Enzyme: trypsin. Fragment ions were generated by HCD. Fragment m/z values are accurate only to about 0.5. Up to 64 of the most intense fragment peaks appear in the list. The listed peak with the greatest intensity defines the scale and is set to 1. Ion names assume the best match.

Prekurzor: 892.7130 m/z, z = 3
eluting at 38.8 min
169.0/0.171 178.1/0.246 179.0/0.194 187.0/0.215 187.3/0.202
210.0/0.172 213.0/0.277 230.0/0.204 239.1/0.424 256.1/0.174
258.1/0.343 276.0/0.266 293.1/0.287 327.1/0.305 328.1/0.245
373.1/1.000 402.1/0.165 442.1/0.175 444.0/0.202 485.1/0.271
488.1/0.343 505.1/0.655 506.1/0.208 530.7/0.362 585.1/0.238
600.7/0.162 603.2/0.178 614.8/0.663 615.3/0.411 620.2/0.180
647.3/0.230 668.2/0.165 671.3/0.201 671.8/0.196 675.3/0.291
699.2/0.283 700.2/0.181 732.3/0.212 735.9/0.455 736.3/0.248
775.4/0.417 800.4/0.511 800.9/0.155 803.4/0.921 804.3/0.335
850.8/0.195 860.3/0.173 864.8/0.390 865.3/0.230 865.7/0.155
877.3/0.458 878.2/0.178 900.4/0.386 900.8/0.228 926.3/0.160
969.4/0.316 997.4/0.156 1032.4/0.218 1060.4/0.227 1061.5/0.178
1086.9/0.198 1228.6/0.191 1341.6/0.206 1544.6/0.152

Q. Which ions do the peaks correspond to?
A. b8 803.4, b12^2 614.8, y4 505.1, b15^2 800.4, y7 877.3, b14^2 735.9, b2-NH3 239.1, a8 775.4, b16^2 864.8, b10^2 530.7, b8 iso1 804.3, b6 675.3, y2 293.1, y2-NH3 276.0, b17^2 900.8, b10 1060.4, a10 1032.4, b7 732.3, y4 iso1 506.1, b13 1341.6, b13^2 671.3, b20^2 1086.9, y1 179.0, b12 1228.6, y5 620.2, b10 iso1 1061.5, y5-NH3 603.2, y7 iso1 878.2, b2 256.1, b8^2 402.1, b17^3 600.7

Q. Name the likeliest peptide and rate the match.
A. VRPANHGAPC(cam)PALEEEAPC(cam)DPDNC(cam), 99%

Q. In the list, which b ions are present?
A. b2, b6, b7, b8, b10, b12, b13, b14, b15, b16, b17 and b20.